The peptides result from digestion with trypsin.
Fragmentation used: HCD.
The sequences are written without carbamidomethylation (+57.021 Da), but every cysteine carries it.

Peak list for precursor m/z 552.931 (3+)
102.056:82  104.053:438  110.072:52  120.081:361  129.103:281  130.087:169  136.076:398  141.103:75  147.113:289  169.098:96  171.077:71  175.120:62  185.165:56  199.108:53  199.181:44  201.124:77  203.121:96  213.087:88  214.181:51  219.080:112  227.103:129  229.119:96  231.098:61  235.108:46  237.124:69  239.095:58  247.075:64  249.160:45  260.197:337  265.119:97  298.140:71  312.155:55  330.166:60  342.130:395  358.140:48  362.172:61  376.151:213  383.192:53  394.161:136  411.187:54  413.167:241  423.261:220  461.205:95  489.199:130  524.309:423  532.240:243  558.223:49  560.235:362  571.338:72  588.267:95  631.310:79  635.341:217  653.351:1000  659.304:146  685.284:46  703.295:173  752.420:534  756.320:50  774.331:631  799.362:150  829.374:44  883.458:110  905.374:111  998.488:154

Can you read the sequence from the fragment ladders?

Converting the precursor at m/z 552.931 (3+) to neutral mass gives 1655.771 Da.

The y ions, taken from the C-terminus, build up from water plus a proton (19.018):
y1 147.113: +128.095 = K
y2 260.197: +113.084 = L/I
y3 423.261: +163.064 = Y
y4 524.309: +101.048 = T
y5 653.351: +129.042 = E
y6 752.420: +99.069 = V
y7 883.458: +131.038 = M
y8 998.488: +115.030 = D
Intact peptide (MH+) less the final y ion: 658.29 = a gap, not read here

The b series is read from the N-terminus and starts from a proton (1.007):
b2 169.098: +168.091 = a gap, perhaps A + P
b3 298.140: +129.042 = E
b4 413.167: +115.027 = D
b5 560.235: +147.068 = F
b6 659.304: +99.069 = V
b7 774.331: +115.027 = D
b8 905.374: +131.043 = M

So far the sequence reads [168.091]EDFVDMVETYLK, with masses in place of the unread parts. I and L are not distinguished.

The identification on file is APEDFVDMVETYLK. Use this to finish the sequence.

168.091 Da is AP, whose residues add up to 168.090.
Its calculated mass is 1655.775 Da, and the precursor gives 1655.771.

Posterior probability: 0.99
Peaks accounted for: 653.35 (y5), 774.33 (b7), 752.42 (y6), 104.05 (immonium M), 524.31 (y4), 136.08 (immonium Y), 342.13 (PED internal), 560.24 (b5), 120.08 (immonium F), 260.20 (y2), 147.11 (y1), 129.10 (y1-H2O), 532.24 (a5), 413.17 (b4), 423.26 (y3), 635.34 (y5-H2O), 376.15 (ETY-H2O internal), 703.30 (PEDFVD internal), 130.09 (y1-NH3), 998.49 (y8), 659.30 (b6), 394.16 (ETY internal), 489.20 (PEDF internal), 227.10 (PE internal), 219.08 (DM-CO internal), 905.37 (b8), 883.46 (y7), 265.12 (TY internal), 169.10 (b2), 229.12 (VE internal), 588.27 (PEDFV internal), 461.21 (MVET internal), 213.09 (ET-H2O internal), 102.06 (immonium E), 631.31 (a6), 201.12 (VE-CO internal), 141.10 (a2), 298.14 (b3), 237.12 (TY-CO internal), 247.08 (DM internal), 231.10 (ET internal), 362.17 (DFV internal), 330.17 (VET internal), 312.16 (VET-H2O internal), 199.11 (PE-CO internal), 756.32 (b7-H2O)